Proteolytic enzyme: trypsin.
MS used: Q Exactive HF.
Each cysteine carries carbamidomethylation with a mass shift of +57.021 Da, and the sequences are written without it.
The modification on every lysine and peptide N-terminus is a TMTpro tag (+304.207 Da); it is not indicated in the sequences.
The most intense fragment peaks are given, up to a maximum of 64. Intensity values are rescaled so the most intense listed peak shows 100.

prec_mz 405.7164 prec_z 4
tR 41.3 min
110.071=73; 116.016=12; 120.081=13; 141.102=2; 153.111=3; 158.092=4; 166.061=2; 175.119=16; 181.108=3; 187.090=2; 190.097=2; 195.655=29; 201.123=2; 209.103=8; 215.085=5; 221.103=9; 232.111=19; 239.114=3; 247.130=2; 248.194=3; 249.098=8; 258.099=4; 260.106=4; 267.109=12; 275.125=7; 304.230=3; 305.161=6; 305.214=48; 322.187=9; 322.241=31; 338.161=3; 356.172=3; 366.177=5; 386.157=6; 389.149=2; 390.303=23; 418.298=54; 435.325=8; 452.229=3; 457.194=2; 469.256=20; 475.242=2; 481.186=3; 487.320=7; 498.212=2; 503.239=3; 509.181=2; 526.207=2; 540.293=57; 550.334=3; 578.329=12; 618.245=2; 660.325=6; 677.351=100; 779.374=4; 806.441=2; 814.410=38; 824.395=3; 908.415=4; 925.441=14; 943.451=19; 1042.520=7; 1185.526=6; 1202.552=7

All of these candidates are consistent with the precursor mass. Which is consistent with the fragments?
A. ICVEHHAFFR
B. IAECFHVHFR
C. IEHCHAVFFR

A.

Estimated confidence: 0.99
Fragment matches: 175.119 [y1]; 322.187 [y2]; 469.256 [y3]; 540.293 [y4]; 677.351 [y5]; 814.410 [y6]; 943.451 [y7]; 1042.520 [y8]; 1202.552 [y9]; 418.298 [b1]; 578.329 [b2]; 806.441 [b4]; 158.092 [y1-NH3]; 305.161 [y2-NH3]; 452.229 [y3-NH3]; 660.325 [y5-NH3]; 925.441 [y7-H2O]; 1185.526 [y9-NH3]; 390.303 [a1]; 550.334 [a2]; 181.108 [int HA-CO]; 209.103 [int HA]; 232.111 [int CV-CO]; 239.114 [int EH-CO]; 247.130 [int HH-CO]; 249.098 [int EH-H2O]; 260.106 [int CV]; 267.109 [int EH]; 275.125 [int HH]; 356.172 [int HAF]; 366.177 [int VEH]; 389.149 [int CVE]; 503.239 [int VEHH]; 526.207 [int CVEH]; 110.071 [imm. H]; 120.081 [imm. F]; 305.214 [intact tag]